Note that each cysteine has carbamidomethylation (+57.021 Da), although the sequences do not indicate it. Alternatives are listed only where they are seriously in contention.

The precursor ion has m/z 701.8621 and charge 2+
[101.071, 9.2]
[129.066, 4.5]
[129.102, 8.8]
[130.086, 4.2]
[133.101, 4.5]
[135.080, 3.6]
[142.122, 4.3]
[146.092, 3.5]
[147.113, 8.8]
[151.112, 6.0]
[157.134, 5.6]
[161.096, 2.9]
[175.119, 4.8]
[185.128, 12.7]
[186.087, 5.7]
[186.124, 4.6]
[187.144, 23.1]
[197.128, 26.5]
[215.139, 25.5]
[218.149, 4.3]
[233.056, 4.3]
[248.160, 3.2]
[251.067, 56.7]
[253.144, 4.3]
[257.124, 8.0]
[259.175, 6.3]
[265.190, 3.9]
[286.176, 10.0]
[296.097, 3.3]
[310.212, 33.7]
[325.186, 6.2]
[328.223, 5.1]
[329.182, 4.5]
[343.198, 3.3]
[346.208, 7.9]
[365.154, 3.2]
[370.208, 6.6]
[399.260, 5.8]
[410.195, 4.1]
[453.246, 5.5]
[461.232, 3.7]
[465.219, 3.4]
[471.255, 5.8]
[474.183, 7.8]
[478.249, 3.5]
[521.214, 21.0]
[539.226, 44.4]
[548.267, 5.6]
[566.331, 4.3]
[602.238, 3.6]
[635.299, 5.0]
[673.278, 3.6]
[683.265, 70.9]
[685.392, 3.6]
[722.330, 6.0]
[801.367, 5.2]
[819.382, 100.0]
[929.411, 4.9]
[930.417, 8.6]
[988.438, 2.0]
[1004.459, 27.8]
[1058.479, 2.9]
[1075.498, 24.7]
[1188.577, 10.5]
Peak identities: 147.113 [y1], 218.149 [y2], 346.208 [y3], 461.232 [y4], 548.267 [y5], 635.299 [y6], 722.330 [y7], 819.382 [y8], 410.195 [y8++], 1004.459 [y10], 1075.498 [y11], 1188.577 [y12], 215.139 [b2], 328.223 [b3], 399.260 [b4], 129.102 [y1-H2O], 130.086 [y1-NH3], 329.182 [y3-NH3], 801.367 [y8-H2O], 930.417 [y9-NH3], 465.219 [y9-H2O++], 1058.479 [y11-NH3], 197.128 [b2-H2O], 310.212 [b3-H2O], 566.331 [b6-H2O], 187.144 [a2], 129.066 [int AG], 157.134 [int LA-CO], 185.128 [int LA], 186.087 [int GQ], 257.124 [int AGQ], 286.176 [int TLA], 343.198 [int TLAG], 370.208 [int LAGQ], 474.183 [int PSSSD], 602.238 [int PSSSDQ], 101.071 [imm. Q]
Top hit: ITLAGQPSSSDQAK
Chance of being right: 0.99
Could also be: none found
PTMs: none | Theoretical neutral mass: 1401.7100 Da | Precursor mass error: -0.2 ppm | Matched intensity: 61% | Bonds covered: 11 of 13 | Protein: WW domain-containing protein (D9Q98_000225, A0A9D4TXT4) | Position in protein: 343-356 | Protein's organism: Chlorella vulgaris | Residues the ladder does not order: I1-T2, G5-Q6

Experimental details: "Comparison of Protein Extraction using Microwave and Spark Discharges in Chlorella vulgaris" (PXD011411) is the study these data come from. The sample originates from Chlorella vulgaris. Recorded for this sample: material: whole cells; treatment: spark discharge; extract: pellet; time: directly processed. Digest: trypsin. The peptide ions were fragmented by HCD; the mass spectrometer was Q Exactive.